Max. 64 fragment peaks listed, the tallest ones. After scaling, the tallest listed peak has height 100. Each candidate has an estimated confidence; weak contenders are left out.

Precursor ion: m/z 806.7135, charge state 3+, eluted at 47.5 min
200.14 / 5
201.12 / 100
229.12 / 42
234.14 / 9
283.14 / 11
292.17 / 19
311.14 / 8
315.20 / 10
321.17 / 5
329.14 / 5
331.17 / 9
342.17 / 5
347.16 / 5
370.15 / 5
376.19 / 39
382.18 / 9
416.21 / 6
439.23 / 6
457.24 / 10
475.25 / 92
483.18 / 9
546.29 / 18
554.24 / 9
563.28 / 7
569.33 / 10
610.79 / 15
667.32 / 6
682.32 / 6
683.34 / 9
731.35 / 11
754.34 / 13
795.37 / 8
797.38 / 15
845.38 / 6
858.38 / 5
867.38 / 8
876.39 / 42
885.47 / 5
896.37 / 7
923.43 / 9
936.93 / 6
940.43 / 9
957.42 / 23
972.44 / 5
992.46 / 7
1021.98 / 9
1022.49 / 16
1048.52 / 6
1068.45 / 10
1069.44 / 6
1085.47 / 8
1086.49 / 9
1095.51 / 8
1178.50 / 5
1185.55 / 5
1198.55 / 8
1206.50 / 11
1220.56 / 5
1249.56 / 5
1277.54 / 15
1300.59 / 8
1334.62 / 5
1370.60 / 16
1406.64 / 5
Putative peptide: DIFYKPFHGDIQC[+57.0215]GGHAPGSSK 99%
Formula: C108H156N30O32S
Monoisotopic mass: 2417.1223 Da
Error: -1.5 ppm
Intensity explained: 76%
Protein's organism: Homo sapiens
Stretches of unproven order: D1-I2, P6-F7, G9-D10, P18-G19, S21-K22
Interpreted peaks:
  201.12 a2
  229.12 b2
  234.14 y2
  283.14 internal FY-28
  292.17 internal YK
  311.14 internal FY
  321.17 y3
  329.14 internal PGSS
  342.17 y7(2+)
  376.19 b3
  382.18 internal PFH
  439.23 internal FYK
  457.24 y5-18
  475.25 y5
  546.29 y6
  554.24 internal PFHGD
  610.79 b10(2+)
  667.32 b11(2+)
  683.34 y7
  731.35 b12(2+)
  754.34 y15(2+)
  797.38 y9
  867.38 y17-18(2+)
  876.39 y17(2+)
  936.93 b16(2+)
  940.43 y18(2+)
  957.42 y10
  972.44 b17(2+)
  1021.98 y19(2+)
  1048.52 b8
  1068.45 y11-17
  1085.47 y11
  1086.49 y20-18(2+)
  1095.51 y20(2+)
  1198.55 y12
  1220.56 b10
  1370.60 y14

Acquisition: The origin of the sample is Homo sapiens. Sample details: material: retinal pigment epithelium, organelle-enriched fraction; clinical group: early AMD (Minnesota Grading System stage 2). Protease used: trypsin. Measurements were performed with Orbitrap Fusion Lumos as the instrument.